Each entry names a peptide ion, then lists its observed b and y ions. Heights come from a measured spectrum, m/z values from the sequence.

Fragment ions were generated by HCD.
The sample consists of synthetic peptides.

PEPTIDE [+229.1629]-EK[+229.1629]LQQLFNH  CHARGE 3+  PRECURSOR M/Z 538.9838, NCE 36
156.077=100.0 y1|270.120=12.0 y2|358.739=3.0 b2(2+)|359.213=2.0 b1|415.281=9.0 b3(2+)|417.188=2.0 y3|479.310=30.0 b4(2+)|543.340=76.0 b5(2+)|599.882=58.0 b6(2+)|673.416=22.0 b7(2+)
730.437=32.0 b8(2+)|1085.672=2.0 b5

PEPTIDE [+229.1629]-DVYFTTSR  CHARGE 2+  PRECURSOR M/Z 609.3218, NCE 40
175.119=76.0 y1|262.151=15.0 y2|345.197=100.0 b1|363.199=5.0 y3|444.266=66.0 b2|464.246=7.0 y4|607.329=71.0 b3|611.315=9.0 y5|754.397=19.0 b4|774.378=6.0 y6
855.445=6.0 b5|873.446=14.0 y7|1043.525=7.0 b7

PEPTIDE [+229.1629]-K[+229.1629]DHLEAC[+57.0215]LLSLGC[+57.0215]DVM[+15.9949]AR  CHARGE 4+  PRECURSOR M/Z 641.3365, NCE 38
175.119=6.0 y1|246.156=4.0 y2|351.731=11.0 b2(2+)|361.218=8.0 b5(3+)|384.162=5.0 y6(2+)|384.897=10.0 b6(3+)|393.191=6.0 y3|412.673=1.0 y7(2+)|420.261=11.0 b3(2+)|438.241=14.0 b7(3+)
469.215=2.0 y8(2+)|475.936=1.0 b8(3+)|476.803=11.0 b4(2+)|492.260=11.0 y4|541.324=26.0 b5(2+)|542.641=4.0 b10(3+)|576.843=43.0 b6(2+)|607.287=13.0 y5|656.858=100.0 b7(2+)|702.455=7.0 b2
713.400=48.0 b8(2+)|767.317=10.0 y6|769.942=12.0 b9(2+)|813.458=8.0 b10(2+)|824.339=31.0 y7|937.423=4.0 y8|1024.455=7.0 y9

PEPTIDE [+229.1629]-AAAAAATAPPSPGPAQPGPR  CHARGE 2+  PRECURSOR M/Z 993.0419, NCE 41
175.119=4.0 y1|272.172=5.0 y2|301.207=62.0 b1|329.193=2.0 y3|372.244=78.0 b2|426.246=38.0 y4|443.282=94.0 b3|482.254=1.0 y10(2+)|514.319=100.0 b4|554.305=6.0 y5
579.307=5.0 y12(2+)|585.356=83.0 b5|625.342=2.0 y6|656.393=59.0 b6|722.394=10.0 y7|757.441=38.0 b7|779.416=6.0 y8|828.478=12.0 b8|876.469=27.0 y9|925.530=1.0 b9
963.501=8.0 y10|1060.553=21.0 y11|1157.606=68.0 y12|1228.643=16.0 y13|1329.691=12.0 y14|1400.728=13.0 y15|1471.765=10.0 y16|1542.802=7.0 y17|1613.839=5.0 y18|1684.877=4.0 y19

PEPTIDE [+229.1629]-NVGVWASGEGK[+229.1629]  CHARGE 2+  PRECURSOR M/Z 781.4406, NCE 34
344.213=100.0 b1|376.276=16.0 y1|433.297=69.0 y2|443.282=62.0 b2|482.258=1.0 y7(2+)|500.303=73.0 b3|562.340=12.0 y3|599.371=95.0 b4|619.361=35.0 y4|706.393=66.0 y5
777.430=72.0 y6|785.451=50.0 b5|856.488=32.0 b6|943.520=13.0 b7|963.510=82.0 y7|1000.541=6.0 b8|1062.578=14.0 y8|1119.600=55.0 y9|1129.584=19.0 b9|1186.605=4.0 b10
1218.668=23.0 y10

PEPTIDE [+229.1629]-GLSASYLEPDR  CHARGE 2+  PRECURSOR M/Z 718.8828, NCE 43
175.119=100.0 y1|287.192=31.0 b1|290.146=3.0 y2|387.199=74.0 y3|400.276=18.0 b2|487.308=21.0 b3|516.241=4.0 y4|558.345=24.0 b4|629.325=6.0 y5|645.377=51.0 b5
792.389=4.0 y6|808.440=37.0 b6|879.421=5.0 y7|921.524=12.0 b7|950.458=4.0 y8|1037.490=7.0 y9|1050.567=9.0 b8|1150.574=2.0 y10|1262.647=4.0 b10

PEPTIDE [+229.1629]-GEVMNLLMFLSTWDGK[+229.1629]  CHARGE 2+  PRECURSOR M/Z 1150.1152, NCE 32
287.192=7.1 b1|376.276=42.8 y1|416.234=28.6 b2|433.297=100.0 y2|515.303=28.6 b3|548.324=21.4 y3|646.343=25.0 b4|734.403=17.9 y4|760.386=39.3 b5|835.451=14.3 y5
873.470=50.0 b6|922.483=28.6 y6|986.554=57.1 b7|1035.567=17.9 y7|1117.595=78.6 b8|1182.636=25.0 y8|1264.663=25.0 b9|1313.676=25.0 y9|1377.747=14.3 b10|1426.760=17.9 y10
1464.779=7.1 b11|1539.844=7.1 y11|1653.887=14.3 y12|1784.928=3.6 y13|1866.933=10.7 b14

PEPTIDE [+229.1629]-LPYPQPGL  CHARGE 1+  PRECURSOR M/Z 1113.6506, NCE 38
189.123=8.0 y2|286.176=89.0 y3|343.254=100.0 b1|414.235=2.0 y4|440.307=31.0 b2|511.287=9.0 y5|603.370=40.0 b3|674.351=4.0 y6|700.423=2.0 b4|771.404=2.0 y7
828.482=7.0 b5

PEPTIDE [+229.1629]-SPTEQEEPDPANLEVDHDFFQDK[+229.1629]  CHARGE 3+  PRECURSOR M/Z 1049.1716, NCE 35
317.202=39.0 b1|376.276=71.0 y1|491.303=27.0 y2|515.303=14.0 b3|583.296=14.0 y7(2+)|619.361=32.0 y3|640.809=6.0 y8(2+)|644.345=40.0 b4|690.343=4.0 y9(2+)|754.865=4.0 y10(2+)
766.430=39.0 y4|772.404=33.0 b5|811.407=4.0 y11(2+)|868.428=4.0 y12(2+)|901.446=50.0 b6|903.947=2.0 y13(2+)|913.498=55.0 y5|952.473=28.0 y14(2+)|1028.525=48.0 y6|1030.489=100.0 b7
1058.513=5.0 y16(2+)|1059.495=2.0 b17(2+)|1117.008=6.0 b18(2+)|1127.542=3.0 b8|1165.584=35.0 y7|1190.543=2.0 b19(2+)|1242.569=97.0 b9|1280.611=33.0 y8|1379.679=17.0 y9|1385.620=1.0 b22(2+)
1410.659=8.0 b11|1508.722=13.0 y10|1524.702=7.0 b12|1621.806=5.0 y11|1637.786=2.0 b13|1735.849=3.0 y12|1766.828=3.0 b14|1806.886=1.0 y13|1903.939=3.0 y14|1980.924=2.0 b16